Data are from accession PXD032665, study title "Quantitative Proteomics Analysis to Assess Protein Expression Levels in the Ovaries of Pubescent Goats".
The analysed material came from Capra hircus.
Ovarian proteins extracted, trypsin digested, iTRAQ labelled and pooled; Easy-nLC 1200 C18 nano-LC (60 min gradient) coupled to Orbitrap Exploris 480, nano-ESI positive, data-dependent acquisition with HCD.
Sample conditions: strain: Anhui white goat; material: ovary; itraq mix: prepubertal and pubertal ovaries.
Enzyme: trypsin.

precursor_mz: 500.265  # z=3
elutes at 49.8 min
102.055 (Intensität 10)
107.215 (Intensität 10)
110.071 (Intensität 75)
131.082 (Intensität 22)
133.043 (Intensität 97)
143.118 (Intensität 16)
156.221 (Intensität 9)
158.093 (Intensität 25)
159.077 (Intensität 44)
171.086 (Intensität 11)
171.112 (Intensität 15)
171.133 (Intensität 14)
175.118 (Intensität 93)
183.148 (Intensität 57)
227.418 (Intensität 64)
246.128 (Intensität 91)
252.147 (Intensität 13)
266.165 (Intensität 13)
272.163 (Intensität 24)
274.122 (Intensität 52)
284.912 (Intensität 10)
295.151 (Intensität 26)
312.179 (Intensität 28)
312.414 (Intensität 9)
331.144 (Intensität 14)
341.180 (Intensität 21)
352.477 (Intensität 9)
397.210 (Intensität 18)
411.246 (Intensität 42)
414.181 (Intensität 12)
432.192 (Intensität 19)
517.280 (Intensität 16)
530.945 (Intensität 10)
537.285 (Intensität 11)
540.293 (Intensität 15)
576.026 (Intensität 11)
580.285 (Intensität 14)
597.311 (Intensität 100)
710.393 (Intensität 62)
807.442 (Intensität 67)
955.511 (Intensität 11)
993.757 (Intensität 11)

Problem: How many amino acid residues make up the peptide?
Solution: Residues: 13.

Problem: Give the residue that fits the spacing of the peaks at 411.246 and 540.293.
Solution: With a residue mass of 129.043, glutamate (E) matches the gap of 129.047.

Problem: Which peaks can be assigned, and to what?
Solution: {"175.118": "y1 +R", "312.179": "y2 +H", "411.246": "y3 +V", "540.293": "y4 +E", "597.311": "y5 +G", "710.393": "y6 +L", "807.442": "y7 +P", "159.077": "b2 +TG", "272.163": "b3 +L", "432.192": "b4 +C(cam)", "158.093": "y1-NH3", "295.151": "y2-NH3", "580.285": "y5-NH3", "414.181": "b4-H2O", "131.082": "a2", "143.118": "internal GL-CO", "171.112": "internal GL", "246.128": "internal LC(cam)-CO", "274.122": "internal LC(cam)", "331.144": "internal GLC(cam)", "397.210": "internal PLGE", "102.055": "imm. E", "110.071": "imm. H", "133.043": "imm. C(cam)"}

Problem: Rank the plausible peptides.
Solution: TGLC(cam)LFPLGEVHR [near certain]

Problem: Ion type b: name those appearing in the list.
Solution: b2, b3 and b4.